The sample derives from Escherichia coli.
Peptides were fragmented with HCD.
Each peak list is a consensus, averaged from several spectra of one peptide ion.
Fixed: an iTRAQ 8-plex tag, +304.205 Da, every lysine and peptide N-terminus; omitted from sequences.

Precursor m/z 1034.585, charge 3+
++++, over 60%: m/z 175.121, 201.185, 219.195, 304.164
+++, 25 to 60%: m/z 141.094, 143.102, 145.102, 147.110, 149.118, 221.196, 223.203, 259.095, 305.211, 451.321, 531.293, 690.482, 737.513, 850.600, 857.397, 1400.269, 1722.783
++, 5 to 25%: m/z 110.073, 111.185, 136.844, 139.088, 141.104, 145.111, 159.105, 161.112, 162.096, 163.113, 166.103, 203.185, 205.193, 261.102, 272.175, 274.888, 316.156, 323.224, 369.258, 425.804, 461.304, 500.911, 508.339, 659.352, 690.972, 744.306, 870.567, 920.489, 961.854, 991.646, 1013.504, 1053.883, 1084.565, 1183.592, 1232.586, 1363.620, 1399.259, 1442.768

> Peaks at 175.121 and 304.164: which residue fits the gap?
Observed difference: 129.043. Matching residue: glutamate (E). Residue mass: 129.043.

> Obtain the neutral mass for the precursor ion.
The calculation (m/z − 1.00728) × 3 returns 3100.733 Da.

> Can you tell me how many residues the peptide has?
The peptide has 18 residues.

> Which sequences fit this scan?
KLPKPYVMLFDLHGMDER
Match confidence: 99%

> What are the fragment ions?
{"110.073": "imm(H)", "175.121": "y1", "304.164": "y2", "305.211": "intact tag", "369.258": "b1^2+", "425.804": "b2^2+", "690.482": "b4^2+", "690.972": "b4^2+ iso1", "737.513": "b1", "744.306": "y6", "850.600": "b2", "857.397": "y7", "1232.586": "y10", "1363.620": "y11", "1722.783": "y14"}